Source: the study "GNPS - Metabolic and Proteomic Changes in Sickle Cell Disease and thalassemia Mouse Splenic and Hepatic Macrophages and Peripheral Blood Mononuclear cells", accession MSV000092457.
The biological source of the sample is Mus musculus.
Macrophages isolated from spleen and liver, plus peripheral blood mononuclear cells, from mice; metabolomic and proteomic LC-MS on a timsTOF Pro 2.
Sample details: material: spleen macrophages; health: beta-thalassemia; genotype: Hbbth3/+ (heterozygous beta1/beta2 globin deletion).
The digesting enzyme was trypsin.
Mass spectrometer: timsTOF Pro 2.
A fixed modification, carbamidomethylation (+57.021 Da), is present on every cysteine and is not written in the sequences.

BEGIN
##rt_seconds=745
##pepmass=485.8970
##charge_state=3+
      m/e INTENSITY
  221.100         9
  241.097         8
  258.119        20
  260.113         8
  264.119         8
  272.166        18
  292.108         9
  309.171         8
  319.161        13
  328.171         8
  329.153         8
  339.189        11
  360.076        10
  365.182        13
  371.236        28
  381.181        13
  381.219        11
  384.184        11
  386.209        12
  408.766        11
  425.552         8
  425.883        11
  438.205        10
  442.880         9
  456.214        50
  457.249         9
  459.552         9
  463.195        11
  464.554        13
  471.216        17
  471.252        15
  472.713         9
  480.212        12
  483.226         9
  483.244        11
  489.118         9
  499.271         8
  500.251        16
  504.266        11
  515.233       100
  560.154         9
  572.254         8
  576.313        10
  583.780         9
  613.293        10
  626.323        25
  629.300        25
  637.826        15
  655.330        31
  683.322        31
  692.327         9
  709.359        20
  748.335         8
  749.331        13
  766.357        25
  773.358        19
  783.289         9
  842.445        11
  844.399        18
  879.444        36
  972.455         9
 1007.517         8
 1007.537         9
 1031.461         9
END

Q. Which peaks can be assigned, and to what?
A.
y3 +GDK	319.16
y4 +H	456.21
y6 +GI	626.32
y7 +M[Oxidation]	773.36
y8 +A	844.40
b3 +RDG	329.15
b4 +W	515.23
b4 2+	258.12
b6 +PA	683.32
y4-H2O	438.21
y7-CH4SO	709.36
y11-H2O 2+	583.78
b7-CH4SO	766.36
a6	655.33
parent-NH3 3+	480.21

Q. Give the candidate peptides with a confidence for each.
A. RDGWPAM[Oxidation]GIHGDK 99%

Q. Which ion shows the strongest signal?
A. That's b4 at m/z 515.233, in other words the first 4 residues (RDGW), charge 1+.

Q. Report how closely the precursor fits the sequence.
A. Theory gives m/z 485.8981; the error is then -2.3 ppm.

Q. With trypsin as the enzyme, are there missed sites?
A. Yes, 1: after R1.

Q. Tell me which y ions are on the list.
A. y3, y4, y6, y7 and y8.